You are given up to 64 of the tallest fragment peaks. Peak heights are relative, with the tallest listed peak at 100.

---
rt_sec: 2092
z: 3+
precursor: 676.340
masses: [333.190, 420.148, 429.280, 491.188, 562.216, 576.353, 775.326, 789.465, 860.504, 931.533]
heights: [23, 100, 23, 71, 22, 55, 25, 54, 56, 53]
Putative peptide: AM[Oxidation]YQARETEAAMKLLER
Estimated confidence: 60%
Precursor neutral mass: 2025.998 Da
Assigned peaks: 789.465 (y6+), 860.504 (y7+), 931.533 (y8+)

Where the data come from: Organism of origin: Arabidopsis thaliana. The proteins had been digested by trypsin. Mass spectrometer: Q Exactive.